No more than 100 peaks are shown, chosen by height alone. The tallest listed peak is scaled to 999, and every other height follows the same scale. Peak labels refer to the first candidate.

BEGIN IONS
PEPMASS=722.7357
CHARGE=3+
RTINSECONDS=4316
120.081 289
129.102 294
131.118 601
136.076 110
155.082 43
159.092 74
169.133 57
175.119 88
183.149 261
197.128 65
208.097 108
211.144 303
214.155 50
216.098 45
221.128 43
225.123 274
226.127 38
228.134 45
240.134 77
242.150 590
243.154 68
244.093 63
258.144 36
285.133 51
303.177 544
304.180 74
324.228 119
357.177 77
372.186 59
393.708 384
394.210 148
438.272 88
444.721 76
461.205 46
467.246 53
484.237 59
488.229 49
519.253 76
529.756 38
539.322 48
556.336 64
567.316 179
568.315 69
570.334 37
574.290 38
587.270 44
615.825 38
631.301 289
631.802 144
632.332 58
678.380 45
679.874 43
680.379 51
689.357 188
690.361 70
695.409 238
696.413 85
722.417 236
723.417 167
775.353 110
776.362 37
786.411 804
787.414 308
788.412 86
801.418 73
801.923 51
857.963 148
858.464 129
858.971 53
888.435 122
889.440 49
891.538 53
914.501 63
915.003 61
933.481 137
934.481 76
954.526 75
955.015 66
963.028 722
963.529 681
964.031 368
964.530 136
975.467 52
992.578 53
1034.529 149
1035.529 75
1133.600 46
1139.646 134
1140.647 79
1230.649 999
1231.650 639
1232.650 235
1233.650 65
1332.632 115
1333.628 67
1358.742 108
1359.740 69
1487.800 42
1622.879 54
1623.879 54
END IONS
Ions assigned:
mz,ion
175.119,y1+
303.177,y2+
519.253,y4+
632.332,y5+
689.357,y6+
786.411,y7+
393.708,y7++
933.481,y8+
467.246,y8++
1034.529,y9+
1133.600,y10+
1230.649,y11+
615.825,y11++
1358.742,y12+
679.874,y12++
1487.800,y13+
801.418,y14++
857.963,y15++
914.501,y16++
963.028,y17++
242.150,b2+
225.123,b2-NH3+
214.155,a2+
155.082,internal PG
169.133,internal PV-CO
183.149,internal PL-CO
197.128,internal PV
211.144,internal PL
216.098,internal NE-CO
228.134,internal LN
240.134,internal EK-H2O
244.093,internal NE
258.144,internal EK
324.228,internal PLL
357.177,internal LNE
372.186,internal NEK
438.272,internal PLLN
484.237,internal PGLTD
567.316,internal PLLNE
695.409,internal PLLNEK
120.081,imm. F
226.127,b2-NH3+ iso1
243.154,b2+ iso1
304.180,y2+ iso1
394.210,y7++ iso1
568.315,internal PLLNE iso1
680.379,y12++ iso1
690.361,y6+ iso1
696.413,internal PLLNEK iso1
787.414,y7+ iso1
788.412,y7+ iso2
801.923,y14++ iso1
858.464,y15++ iso1
858.971,y15++ iso2
915.003,y16++ iso1
934.481,y8+ iso1
963.529,y17++ iso1
964.031,y17++ iso2
964.530,y17++ iso3
1035.529,y9+ iso1
1231.650,y11+ iso1
1232.650,y11+ iso2
1233.650,y11+ iso3
1359.740,y12+ iso1
Likeliest peptide: LQPLLNEKPVTFPGLTDQR
Probability correct: 99%
Calculated mass: 2165.1845 Da | Precursor error: +0.4 ppm | Explained intensity: 75% | Bond coverage: 16 of 18 | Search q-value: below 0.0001

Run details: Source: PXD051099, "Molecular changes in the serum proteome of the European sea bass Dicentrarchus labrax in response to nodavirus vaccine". Sampled organism(s): Dicentrarchus labrax. Experimental condition: material: blood serum. The protein sample was treated with trypsin for digestion. The mass spectrometer used for acquisition was Orbitrap Exploris 480.